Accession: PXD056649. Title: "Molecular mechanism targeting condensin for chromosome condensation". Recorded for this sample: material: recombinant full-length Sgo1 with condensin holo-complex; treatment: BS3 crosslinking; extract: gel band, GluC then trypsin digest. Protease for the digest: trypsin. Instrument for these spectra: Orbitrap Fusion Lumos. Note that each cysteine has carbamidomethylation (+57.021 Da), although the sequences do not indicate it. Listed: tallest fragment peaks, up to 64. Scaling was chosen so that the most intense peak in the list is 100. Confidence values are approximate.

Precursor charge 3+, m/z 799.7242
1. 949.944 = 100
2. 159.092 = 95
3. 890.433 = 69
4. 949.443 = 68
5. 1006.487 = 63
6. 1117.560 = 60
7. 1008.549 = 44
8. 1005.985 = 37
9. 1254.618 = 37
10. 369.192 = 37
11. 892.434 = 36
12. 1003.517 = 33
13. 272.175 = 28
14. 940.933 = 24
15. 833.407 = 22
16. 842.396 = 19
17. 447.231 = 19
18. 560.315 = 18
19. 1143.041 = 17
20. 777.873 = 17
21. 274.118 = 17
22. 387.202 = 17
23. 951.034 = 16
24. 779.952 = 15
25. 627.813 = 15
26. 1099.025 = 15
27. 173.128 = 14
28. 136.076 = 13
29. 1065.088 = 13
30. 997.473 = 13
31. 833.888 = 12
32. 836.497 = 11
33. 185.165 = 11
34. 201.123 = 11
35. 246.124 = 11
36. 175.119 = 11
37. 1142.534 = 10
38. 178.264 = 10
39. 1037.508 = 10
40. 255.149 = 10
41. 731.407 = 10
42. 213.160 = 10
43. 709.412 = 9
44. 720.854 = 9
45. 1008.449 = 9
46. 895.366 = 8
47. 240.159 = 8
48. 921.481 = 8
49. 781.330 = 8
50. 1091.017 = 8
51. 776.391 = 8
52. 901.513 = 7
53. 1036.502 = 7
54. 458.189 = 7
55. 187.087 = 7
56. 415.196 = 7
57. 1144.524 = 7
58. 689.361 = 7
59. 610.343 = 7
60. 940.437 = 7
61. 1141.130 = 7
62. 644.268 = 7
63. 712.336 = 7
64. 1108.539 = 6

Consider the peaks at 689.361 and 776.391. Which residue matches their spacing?
The gap equals 87.030 and corresponds to serine (S), which has a residue mass of 87.032.

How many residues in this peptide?
It contains 21 residues.

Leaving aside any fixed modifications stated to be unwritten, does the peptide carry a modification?
The answer is no.

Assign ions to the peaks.
159.09: W immonium
173.13: a2
175.12: y1
201.12: b2
246.12: internal SW-CO
274.12: internal SW
369.19: b3-H2O
387.20: b3
415.20: internal WID
447.23: y4
458.19: internal DVEN
560.32: y5
627.81: y12^2+
689.36: y6
712.34: y13-NH3^2+
720.85: y13^2+
776.39: y7
777.87: y14^2+
833.41: y8
833.89: y15-NH3^2+
842.40: y15^2+
890.43: y9
940.44: b8-NH3
940.93: y17-NH3^2+
949.44: y17^2+
949.94: y17^2+ isotope
997.47: y18-NH3^2+
1003.52: y10
1005.99: y18^2+
1006.49: y18^2+ isotope
1099.03: y19^2+
1117.56: y11
1142.53: y20^2+
1143.04: y20^2+ isotope
1254.62: y12

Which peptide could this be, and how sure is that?
LSWIDVENWHNLGGSEIGTNR
Conf.: 99%
Competing matches: none in contention